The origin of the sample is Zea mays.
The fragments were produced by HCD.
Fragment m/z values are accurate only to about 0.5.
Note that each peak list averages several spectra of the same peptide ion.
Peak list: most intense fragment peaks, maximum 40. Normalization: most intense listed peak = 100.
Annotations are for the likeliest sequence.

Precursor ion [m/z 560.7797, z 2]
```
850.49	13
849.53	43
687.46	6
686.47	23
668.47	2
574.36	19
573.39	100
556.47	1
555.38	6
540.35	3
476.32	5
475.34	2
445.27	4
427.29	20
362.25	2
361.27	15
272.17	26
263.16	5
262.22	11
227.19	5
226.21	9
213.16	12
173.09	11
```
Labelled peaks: y2 +DK 262.22, y3 +V 361.27, y4 +D 476.32, y5 +P 573.39, y6 +I 686.47, y7 +Y 849.53, b2 +DG 173.09, b3 +V 272.17, y5-H2O 555.38, y6-H2O 668.47, y3 iso1 362.25, y5 iso1 574.36, y6 iso1 687.46, y7 iso1 850.49
Peptide: DGVYIPDVDK [0.99]
Mods: none; Monoisotopic mass: 1119.5448 Da; Matched intensity: 82%; Bond coverage: 7 of 9; Order taken from the database: D1-G2, D9-K10